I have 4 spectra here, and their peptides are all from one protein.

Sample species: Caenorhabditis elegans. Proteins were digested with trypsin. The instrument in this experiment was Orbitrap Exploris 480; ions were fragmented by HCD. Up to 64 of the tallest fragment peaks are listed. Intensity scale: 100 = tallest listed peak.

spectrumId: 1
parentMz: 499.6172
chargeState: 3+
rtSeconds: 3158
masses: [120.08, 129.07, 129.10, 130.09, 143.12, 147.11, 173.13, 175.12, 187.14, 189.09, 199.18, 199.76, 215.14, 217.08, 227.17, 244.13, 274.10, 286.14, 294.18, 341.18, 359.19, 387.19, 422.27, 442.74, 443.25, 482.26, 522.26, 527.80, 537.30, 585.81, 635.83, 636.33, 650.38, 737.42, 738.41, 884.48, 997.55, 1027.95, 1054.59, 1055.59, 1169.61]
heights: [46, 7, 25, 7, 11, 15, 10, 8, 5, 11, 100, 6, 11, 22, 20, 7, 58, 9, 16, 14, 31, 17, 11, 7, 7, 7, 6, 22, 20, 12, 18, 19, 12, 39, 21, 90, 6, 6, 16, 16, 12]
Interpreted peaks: 120.08 -> imm. F, 129.10 -> y1-H2O, 130.09 -> y1-NH3, 147.11 -> y1, 187.14 -> internal IT-CO, 189.09 -> internal TD-CO, 199.18 -> a2, 215.14 -> internal IT, 217.08 -> internal TD, 227.17 -> b2, 244.13 -> internal DK, 274.10 -> internal TDG, 286.14 -> internal DGI, 294.18 -> y2, 422.27 -> y3, 442.74 -> y7^2, 443.25 -> b4, 482.26 -> b5-H2O, 527.80 -> y9^2, 537.30 -> y4, 635.83 -> y11^2, 636.33 -> y11^2+i, 650.38 -> y5, 737.42 -> y6, 884.48 -> y7, 1054.59 -> y9, 1055.59 -> y9+i, 1169.61 -> y10
Best match: IITDGIFSLDKFK (99%)

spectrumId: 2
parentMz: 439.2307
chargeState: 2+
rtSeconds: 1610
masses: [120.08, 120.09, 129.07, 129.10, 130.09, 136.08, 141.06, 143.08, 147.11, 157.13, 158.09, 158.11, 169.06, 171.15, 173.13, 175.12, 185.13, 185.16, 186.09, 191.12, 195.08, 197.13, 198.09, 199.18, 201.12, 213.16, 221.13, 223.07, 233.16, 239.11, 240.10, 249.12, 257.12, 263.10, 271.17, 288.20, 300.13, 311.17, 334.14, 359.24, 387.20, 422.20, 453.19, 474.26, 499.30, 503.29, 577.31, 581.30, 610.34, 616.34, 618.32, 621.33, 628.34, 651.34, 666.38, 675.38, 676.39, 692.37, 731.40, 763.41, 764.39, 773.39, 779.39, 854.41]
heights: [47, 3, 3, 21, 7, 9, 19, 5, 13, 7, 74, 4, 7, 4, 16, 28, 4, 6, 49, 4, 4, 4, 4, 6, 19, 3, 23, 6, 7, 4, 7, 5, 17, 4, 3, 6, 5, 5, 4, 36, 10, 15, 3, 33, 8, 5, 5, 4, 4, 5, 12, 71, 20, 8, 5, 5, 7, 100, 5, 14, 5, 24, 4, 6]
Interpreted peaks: 120.08 -> imm. F, 143.08 -> internal AA, 157.13 -> internal AI-CO, 158.09 -> a2, 169.06 -> b2-NH3, 175.12 -> y1, 185.13 -> internal AI, 186.09 -> b2, 239.11 -> b3-H2O, 240.10 -> b3-NH3, 257.12 -> b3, 263.10 -> internal FD, 271.17 -> y2-NH3, 288.20 -> y2, 311.17 -> y5^2, 334.14 -> internal AFD, 359.24 -> y3, 474.26 -> y4, 621.33 -> y5, 692.37 -> y6, 763.41 -> y7
Best match: NAAFDAIR (99%)

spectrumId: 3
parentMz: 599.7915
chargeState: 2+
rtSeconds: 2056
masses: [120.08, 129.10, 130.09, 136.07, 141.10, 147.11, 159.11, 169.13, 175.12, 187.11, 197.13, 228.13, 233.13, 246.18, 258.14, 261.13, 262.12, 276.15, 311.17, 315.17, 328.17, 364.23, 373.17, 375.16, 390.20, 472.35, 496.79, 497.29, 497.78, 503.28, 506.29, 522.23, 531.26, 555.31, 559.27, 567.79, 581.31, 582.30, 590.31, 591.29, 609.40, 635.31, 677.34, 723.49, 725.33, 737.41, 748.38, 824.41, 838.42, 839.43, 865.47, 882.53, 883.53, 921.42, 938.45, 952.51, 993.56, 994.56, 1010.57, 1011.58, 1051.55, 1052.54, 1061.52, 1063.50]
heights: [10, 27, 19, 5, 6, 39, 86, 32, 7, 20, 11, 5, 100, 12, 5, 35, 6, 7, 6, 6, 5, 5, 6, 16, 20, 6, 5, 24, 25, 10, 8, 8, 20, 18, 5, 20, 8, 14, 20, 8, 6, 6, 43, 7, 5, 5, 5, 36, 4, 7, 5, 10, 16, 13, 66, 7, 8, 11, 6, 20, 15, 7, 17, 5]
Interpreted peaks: 120.08 -> imm. F, 129.10 -> y1-H2O, 130.09 -> y1-NH3, 147.11 -> y1, 197.13 -> b2-CH4SO, 228.13 -> internal LN, 233.13 -> a2, 258.14 -> y2-H2O, 261.13 -> b2, 276.15 -> y2, 311.17 -> b3-CH4SO, 315.17 -> internal SLN, 373.17 -> y3-NH3, 375.16 -> b3, 390.20 -> y3, 503.28 -> y4, 567.79 -> prec-CH4SO^2, 590.31 -> y5, 677.34 -> y6, 824.41 -> y7, 921.42 -> y8-NH3, 938.45 -> y8
Best match: M[Oxidation]LNFSSLNEK (99%)

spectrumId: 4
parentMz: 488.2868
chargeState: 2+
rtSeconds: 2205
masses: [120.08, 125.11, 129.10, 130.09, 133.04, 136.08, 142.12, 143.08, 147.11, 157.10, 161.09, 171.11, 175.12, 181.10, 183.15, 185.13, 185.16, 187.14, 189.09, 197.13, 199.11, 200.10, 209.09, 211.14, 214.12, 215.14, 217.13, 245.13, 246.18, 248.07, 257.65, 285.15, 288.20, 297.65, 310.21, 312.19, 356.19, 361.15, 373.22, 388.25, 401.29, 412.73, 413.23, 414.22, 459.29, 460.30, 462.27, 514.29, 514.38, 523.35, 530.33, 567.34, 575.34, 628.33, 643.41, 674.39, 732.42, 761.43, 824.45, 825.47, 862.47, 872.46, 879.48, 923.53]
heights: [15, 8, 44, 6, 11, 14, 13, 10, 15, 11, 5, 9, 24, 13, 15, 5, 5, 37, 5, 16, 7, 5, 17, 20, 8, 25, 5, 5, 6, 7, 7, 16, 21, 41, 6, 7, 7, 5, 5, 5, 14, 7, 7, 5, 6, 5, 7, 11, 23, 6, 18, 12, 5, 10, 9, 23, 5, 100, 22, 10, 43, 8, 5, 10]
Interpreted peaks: 133.04 -> imm. C(cam), 175.12 -> y1, 187.14 -> a2, 197.13 -> b2-H2O, 215.14 -> b2, 288.20 -> y2, 361.15 -> internal SC[Carbamidomethyl]L, 401.29 -> y3, 514.38 -> y4, 674.39 -> y5, 761.43 -> y6, 862.47 -> y7
Best match: LTSC[Carbamidomethyl]LILR (99%)

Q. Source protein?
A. SWI/SNF chromatin remodeling complex subunit swsn-7 (swsn-7, Q09441).

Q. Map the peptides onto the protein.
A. IITDGIFSLDKFK (370-382), NAAFDAIR (1047-1054), LTSCLILR (1079-1086), MLNFSSLNEK (1193-1202).

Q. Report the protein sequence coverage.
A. Of 1244 residues, they cover 39 (3%).